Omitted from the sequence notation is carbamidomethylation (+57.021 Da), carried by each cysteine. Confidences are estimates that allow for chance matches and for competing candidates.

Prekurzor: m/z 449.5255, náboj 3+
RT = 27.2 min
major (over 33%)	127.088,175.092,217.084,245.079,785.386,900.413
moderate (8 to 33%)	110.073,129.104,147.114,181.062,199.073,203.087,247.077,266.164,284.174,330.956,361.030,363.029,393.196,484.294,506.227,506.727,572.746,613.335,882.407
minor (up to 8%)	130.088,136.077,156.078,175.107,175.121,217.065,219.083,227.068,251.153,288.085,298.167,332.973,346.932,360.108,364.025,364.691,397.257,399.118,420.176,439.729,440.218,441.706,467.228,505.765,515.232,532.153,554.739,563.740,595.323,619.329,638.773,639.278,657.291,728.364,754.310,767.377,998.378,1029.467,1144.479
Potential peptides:
1. AMDEDGDESIHK, 0.99
Theoretical neutral mass: 1345.5456 Da
Explained intensity: 69%
Protein: RNA-binding protein 8A (RBM8A, Q9Y5S9)
Protein positions: 16-27
Order not fixed by the main ion series: A1-M2
Peak assignments: imm(H) = 110.073, y1-H2O = 129.104, y1-NH3 = 130.088, y1 = 147.114, a2 = 175.092, internal ES-H2O = 199.073, b2 = 203.087, internal ES = 217.084, internal MD-CO = 219.083, internal DE-H2O = 227.068, internal DE = 245.079, internal MD = 247.077, internal IH = 251.153, y2-H2O = 266.164, y2 = 284.174, internal DGD = 288.085, y5-H2O++ = 298.167, internal DED = 360.108, y7++ = 393.196, y3 = 397.257, y8-H2O++ = 441.706, internal ESIH = 467.228, y4 = 484.294, y9-H2O++ = 506.227, y9++ = 515.232, y10-H2O++ = 563.740, y10++ = 572.746, y5-H2O = 595.323, y5 = 613.335, y6 = 728.364, y7-H2O = 767.377, y7 = 785.386, y8-H2O = 882.407, y8 = 900.413, y9 = 1029.467, y10 = 1144.479

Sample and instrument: Sample from Homo sapiens. MS/MS fragmentation: HCD.